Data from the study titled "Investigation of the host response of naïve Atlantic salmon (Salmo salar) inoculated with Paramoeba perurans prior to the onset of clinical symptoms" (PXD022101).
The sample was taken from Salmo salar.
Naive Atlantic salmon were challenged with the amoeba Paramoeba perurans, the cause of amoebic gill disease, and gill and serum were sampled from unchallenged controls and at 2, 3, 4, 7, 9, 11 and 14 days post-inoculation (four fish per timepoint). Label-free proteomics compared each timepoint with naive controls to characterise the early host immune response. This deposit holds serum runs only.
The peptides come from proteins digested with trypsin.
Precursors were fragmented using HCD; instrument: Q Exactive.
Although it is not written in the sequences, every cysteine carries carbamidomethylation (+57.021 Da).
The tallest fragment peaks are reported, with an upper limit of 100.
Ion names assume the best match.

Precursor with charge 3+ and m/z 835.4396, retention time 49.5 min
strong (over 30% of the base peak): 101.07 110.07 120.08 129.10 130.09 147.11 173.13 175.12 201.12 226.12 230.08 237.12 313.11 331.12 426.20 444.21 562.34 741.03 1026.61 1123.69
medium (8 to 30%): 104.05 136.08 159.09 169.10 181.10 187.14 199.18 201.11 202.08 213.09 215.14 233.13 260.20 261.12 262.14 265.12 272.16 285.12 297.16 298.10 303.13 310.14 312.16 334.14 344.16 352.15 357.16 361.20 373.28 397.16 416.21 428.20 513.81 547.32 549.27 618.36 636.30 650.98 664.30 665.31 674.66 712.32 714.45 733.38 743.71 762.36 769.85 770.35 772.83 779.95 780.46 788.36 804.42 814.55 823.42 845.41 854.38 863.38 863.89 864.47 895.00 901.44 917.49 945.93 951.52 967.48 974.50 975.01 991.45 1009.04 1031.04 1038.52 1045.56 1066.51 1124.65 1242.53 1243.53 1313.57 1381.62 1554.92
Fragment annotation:
147.11 → y1+
260.20 → y2+
373.28 → y3+
187.14 → y3++
814.55 → y7+
1026.61 → y9+
513.81 → y9++
1123.69 → y10+
562.34 → y10++
974.50 → y17++
1031.04 → y18++
230.08 → b2+
331.12 → b3+
444.21 → b4+
854.38 → b7+
1381.62 → b12+
788.36 → b14++
945.93 → b17++
1066.51 → b19++
129.10 → y1-H2O+
130.09 → y1-NH3+
313.11 → b3-H2O+
426.20 → b4-H2O+
202.08 → a2+
303.13 → a3+
416.21 → a4+
310.14 → internal PPD
397.16 → internal CHV
101.07 → imm. Q
110.07 → imm. H
120.08 → imm. F
Sequence: DNTLICHVSGFHPPDISIQLLK
Reliability: 0.99
PTMs: only the fixed ones
Molecular formula: C112H178N30O33S
Theoretical neutral mass: 2503.2893 Da
Precursor mass error: +3.0 ppm
Matched intensity: 45%
Residues whose order the peaks leave open: D1-N2, C6-H7, V8-H12, I16-S17, I18-Q19